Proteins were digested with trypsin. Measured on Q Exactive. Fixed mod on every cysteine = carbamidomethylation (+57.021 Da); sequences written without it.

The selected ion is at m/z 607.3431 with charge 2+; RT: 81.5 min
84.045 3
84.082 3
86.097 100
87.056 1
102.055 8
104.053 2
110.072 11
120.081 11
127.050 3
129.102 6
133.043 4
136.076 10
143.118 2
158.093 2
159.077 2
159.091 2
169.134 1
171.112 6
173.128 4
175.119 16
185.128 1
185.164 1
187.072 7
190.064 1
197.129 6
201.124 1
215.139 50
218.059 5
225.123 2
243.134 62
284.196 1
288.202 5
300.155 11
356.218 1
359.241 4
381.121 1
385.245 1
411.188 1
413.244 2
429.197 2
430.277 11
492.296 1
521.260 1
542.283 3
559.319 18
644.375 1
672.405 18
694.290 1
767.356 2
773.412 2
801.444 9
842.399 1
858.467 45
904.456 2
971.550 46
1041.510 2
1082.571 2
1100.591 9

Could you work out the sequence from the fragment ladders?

At charge 2+, a precursor m/z of 607.3431 gives a neutral mass of 1212.672 Da.

y series from the C-terminal end, starting value H2O + H+ (19.018):
y1 175.119: +156.101 = R
y2 288.202: +113.083 = L/I
y3 359.241: +71.039 = A
y4 430.277: +71.036 = A
y5 559.319: +129.042 = E
y6 672.405: +113.086 = L/I
y7 801.444: +129.039 = E
y8 858.467: +57.023 = G
y9 971.550: +113.083 = L/I
y10 1100.591: +129.041 = E
From the end of the y ladder to the whole peptide (MH+): 113.09 = L/I

Here is the b series, read from the N-terminus and starting from a proton (1.007):
b2 243.134: +242.127 = a gap consistent with E + L/I, or K + N
b3 356.218: +113.084 = L/I
b(n) 542.283: +186.065 = a gap consistent with W, or A + D, or E + G

So the match is IELGEIEAALR, and its mass works out to 1212.671 Da. Telling L from I takes more than these masses.

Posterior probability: 0.99
Interpreted peaks: {"y1 +R": 175.119, "y2 +L": 288.202, "y3 +A": 359.241, "y4 +A": 430.277, "y5 +E": 559.319, "y6 +I": 672.405, "y7 +E": 801.444, "y8 +G": 858.467, "y9 +L": 971.550, "y10 +E": 1100.591, "b2 +IE": 243.134, "b3 +L": 356.218, "b5 +GE": 542.283, "y1-NH3": 158.093, "b2-H2O": 225.123, "a2": 215.139, "int. LG-CO": 143.118, "int. GE-CO": 159.077, "int. LG": 171.112, "int. AL": 185.128, "int. GE": 187.072, "int. ELG": 300.155, "int. ELGE": 429.197, "imm(E-H2O)": 84.045, "imm(L/I)": 86.097, "imm(E)": 102.055}
Probable co-eluting peptide: CGYLGLLHMEIVQER [z=3] - b2 218.059, b3 381.121, y5 644.375, y6 773.412, y7 904.456, y8 1041.510